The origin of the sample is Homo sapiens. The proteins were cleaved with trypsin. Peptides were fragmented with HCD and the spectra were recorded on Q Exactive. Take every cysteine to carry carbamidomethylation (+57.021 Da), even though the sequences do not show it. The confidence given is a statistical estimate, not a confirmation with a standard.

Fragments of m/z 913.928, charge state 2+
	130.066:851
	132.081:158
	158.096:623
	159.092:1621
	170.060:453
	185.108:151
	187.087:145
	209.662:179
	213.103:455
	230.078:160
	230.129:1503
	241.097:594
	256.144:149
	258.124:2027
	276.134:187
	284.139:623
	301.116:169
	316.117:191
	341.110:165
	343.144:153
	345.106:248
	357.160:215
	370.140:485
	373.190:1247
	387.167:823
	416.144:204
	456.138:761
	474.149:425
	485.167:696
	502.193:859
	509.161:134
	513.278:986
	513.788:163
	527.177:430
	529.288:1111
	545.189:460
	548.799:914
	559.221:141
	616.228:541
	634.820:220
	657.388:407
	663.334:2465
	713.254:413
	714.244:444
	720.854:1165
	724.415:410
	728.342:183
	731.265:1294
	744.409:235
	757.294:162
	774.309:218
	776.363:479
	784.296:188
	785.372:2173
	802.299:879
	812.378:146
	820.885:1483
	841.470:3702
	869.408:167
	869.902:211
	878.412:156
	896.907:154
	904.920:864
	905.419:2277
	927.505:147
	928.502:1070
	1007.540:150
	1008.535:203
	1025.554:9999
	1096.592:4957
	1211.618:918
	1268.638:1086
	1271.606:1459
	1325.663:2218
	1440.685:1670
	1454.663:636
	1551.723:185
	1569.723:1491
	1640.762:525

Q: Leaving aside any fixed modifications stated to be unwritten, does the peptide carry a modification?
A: Nope.

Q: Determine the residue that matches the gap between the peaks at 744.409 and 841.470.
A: gap=97.061; residue=proline (P); residue mass=97.053

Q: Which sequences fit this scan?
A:
#1 WAEDGGDAPSPSKRPWA [0.99]

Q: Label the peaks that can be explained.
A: immonium W 159.092; internal DGG 230.078; a2 230.129; internal PW-CO 256.144; b2 258.124; y2 276.134; internal PW 284.139; internal GGDA 301.116; internal AED 316.117; internal DGGD 345.106; y3 373.190; b3 387.167; b4 502.193; y9++ 513.278; y4 529.288; y10++ 548.799; b5 559.221; b6 616.228; y12++ 634.820; y5 657.388; y13++ 663.334; b7-H2O 713.254; y14++ 720.854; b7 731.265; y6 744.409; a8 774.309; b15++ 776.363; b8-H2O 784.296; y15++ 785.372; b8 802.299; y16-NH3++ 812.378; y16++ 820.885; y7 841.470; b16++ 869.408; b16++ iso1 869.902; prec-H2O++ 904.920; prec-NH3++ 905.419; y8 928.502; y9-H2O 1007.540; y9-NH3 1008.535; y9 1025.554; y10 1096.592; y11 1211.618; y12 1268.638; y13 1325.663; y14 1440.685; b14 1454.663; b15 1551.723; y15 1569.723; y16 1640.762

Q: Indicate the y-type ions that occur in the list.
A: y2, y3, y4, y5, y6, y7, y8, y9, y10, y11, y12, y13, y14, y15 and y16.

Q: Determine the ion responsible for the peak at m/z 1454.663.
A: It is b14 at m/z 1454.663: the first 14 residues (WAEDGGDAPSPSKR), charge 1+.

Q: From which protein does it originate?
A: Prolyl hydroxylase EGLN2 (EGLN2, Q96KS0), residues 121 to 137.